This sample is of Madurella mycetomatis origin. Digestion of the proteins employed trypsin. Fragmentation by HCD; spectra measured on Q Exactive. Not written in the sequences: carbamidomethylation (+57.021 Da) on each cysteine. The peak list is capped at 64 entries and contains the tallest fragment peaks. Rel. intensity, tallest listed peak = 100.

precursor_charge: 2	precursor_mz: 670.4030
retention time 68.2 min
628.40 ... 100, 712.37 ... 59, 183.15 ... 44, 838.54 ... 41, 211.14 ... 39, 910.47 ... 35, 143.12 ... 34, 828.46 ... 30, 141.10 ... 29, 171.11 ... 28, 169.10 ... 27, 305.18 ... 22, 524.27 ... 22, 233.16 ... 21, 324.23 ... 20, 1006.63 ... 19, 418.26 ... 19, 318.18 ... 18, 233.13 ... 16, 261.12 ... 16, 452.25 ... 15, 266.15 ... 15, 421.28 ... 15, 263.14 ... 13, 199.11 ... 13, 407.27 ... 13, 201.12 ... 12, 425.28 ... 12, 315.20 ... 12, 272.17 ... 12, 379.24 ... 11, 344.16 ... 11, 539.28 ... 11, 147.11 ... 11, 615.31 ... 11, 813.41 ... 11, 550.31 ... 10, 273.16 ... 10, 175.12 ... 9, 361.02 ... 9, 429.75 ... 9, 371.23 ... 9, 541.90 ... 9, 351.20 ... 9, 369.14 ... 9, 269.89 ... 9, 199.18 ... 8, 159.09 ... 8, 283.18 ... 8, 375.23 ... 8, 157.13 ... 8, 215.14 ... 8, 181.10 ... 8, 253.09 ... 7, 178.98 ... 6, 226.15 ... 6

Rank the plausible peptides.
GLYPAPLPLITGK [high, 99%]

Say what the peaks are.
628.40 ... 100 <y6>, 712.37 ... 59 <unassigned>, 183.15 ... 44 <unassigned>, 838.54 ... 41 <y8>, 211.14 ... 39 <unassigned>, 910.47 ... 35 <unassigned>, 143.12 ... 34 <a2>, 828.46 ... 30 <unassigned>, 141.10 ... 29 <unassigned>, 171.11 ... 28 <b2>, 169.10 ... 27 <unassigned>, 305.18 ... 22 <y3>, 524.27 ... 22 <unassigned>, 233.16 ... 21 <unassigned>, 324.23 ... 20 <internal LPL>, 1006.63 ... 19 <y10>, 418.26 ... 19 <y4>, 318.18 ... 18 <unassigned>, 233.13 ... 16 <unassigned>, 261.12 ... 16 <unassigned>, 452.25 ... 15 <unassigned>, 266.15 ... 15 <internal PAP>, 421.28 ... 15 <internal PLPL>, 263.14 ... 13 <unassigned>, 199.11 ... 13 <unassigned>, 407.27 ... 13 <unassigned>, 201.12 ... 12 <unassigned>, 425.28 ... 12 <internal PLIT>, 315.20 ... 12 <unassigned>, 272.17 ... 12 <unassigned>, 379.24 ... 11 <internal PAPL>, 344.16 ... 11 <unassigned>, 539.28 ... 11 <unassigned>, 147.11 ... 11 <y1>, 615.31 ... 11 <unassigned>, 813.41 ... 11 <unassigned>, 550.31 ... 10 <unassigned>, 273.16 ... 10 <unassigned>, 175.12 ... 9 <unassigned>, 361.02 ... 9 <unassigned>, 429.75 ... 9 <unassigned>, 371.23 ... 9 <unassigned>, 541.90 ... 9 <unassigned>, 351.20 ... 9 <unassigned>, 369.14 ... 9 <unassigned>, 269.89 ... 9 <unassigned>, 199.18 ... 8 <unassigned>, 159.09 ... 8 <unassigned>, 283.18 ... 8 <unassigned>, 375.23 ... 8 <unassigned>, 157.13 ... 8 <unassigned>, 215.14 ... 8 <unassigned>, 181.10 ... 8 <unassigned>, 253.09 ... 7 <unassigned>, 178.98 ... 6 <unassigned>, 226.15 ... 6 <unassigned>

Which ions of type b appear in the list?
b2.

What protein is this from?
Probable quinone oxidoreductase (MMYC01_205872, A0A175W4P2), residues 58 to 70.

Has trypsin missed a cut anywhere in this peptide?
No site was missed.

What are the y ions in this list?
y1, y3, y4, y6, y8 and y10.